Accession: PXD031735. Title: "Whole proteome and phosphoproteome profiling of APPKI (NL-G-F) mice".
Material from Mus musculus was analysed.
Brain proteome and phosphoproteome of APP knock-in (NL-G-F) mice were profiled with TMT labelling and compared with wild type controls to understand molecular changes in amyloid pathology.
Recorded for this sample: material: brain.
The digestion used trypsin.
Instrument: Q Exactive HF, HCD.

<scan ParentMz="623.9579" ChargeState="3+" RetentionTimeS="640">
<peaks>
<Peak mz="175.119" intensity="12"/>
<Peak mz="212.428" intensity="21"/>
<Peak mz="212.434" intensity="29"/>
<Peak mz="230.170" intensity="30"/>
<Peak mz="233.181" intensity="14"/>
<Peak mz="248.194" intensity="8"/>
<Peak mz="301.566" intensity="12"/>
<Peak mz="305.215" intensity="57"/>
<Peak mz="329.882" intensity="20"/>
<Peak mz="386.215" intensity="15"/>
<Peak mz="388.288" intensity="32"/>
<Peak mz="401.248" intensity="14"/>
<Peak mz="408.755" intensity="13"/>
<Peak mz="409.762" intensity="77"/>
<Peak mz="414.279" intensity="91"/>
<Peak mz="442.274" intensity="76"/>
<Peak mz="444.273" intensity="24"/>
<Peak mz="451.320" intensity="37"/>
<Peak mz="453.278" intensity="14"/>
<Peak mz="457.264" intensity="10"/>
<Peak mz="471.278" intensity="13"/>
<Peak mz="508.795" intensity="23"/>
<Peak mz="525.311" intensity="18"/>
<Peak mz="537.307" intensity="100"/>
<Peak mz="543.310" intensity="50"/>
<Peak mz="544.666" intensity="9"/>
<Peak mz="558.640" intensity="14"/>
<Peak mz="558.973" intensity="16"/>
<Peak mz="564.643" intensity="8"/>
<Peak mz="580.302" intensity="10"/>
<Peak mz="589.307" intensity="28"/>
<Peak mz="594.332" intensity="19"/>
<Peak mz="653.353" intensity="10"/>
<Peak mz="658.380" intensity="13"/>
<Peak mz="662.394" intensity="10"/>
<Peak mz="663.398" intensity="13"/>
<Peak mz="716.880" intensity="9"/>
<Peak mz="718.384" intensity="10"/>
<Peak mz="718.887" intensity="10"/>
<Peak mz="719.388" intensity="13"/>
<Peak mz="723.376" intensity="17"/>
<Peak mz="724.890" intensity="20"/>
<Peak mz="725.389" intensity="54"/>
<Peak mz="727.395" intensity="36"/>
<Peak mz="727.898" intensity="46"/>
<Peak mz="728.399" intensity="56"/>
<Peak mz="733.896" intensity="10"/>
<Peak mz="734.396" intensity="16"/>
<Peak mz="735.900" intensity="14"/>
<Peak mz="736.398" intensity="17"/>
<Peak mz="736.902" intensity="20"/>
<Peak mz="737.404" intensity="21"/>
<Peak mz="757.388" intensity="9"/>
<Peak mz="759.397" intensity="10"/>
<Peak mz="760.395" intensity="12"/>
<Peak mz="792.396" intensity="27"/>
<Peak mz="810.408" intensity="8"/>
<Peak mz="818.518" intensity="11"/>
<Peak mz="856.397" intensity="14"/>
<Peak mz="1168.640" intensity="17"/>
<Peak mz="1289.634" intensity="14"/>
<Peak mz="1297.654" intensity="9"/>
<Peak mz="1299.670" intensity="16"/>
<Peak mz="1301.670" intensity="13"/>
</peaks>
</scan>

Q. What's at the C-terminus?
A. K (lysine).

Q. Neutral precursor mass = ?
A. Applying (m/z − 1.00728) × 3 yields 1868.852 Da.

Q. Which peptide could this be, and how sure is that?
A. [TMTpro]-HM[Oxidation]S[Phospho]ES[Phospho]PNRK[TMTpro]
Confidence: 99%

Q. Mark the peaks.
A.
305.22 intact tag
401.25 y4-NH3 2+
409.76 y4 2+
414.28 a1
442.27 b1
444.27 y5-H3PO4 2+
451.32 y1
508.80 y6-H3PO4 2+
525.31 b2-CH4SO
589.31 b2
818.52 y4

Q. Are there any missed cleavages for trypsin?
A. 1, C-terminal to R8.

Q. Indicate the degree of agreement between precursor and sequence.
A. Error in ppm: +0.9 (calculated m/z 623.9574).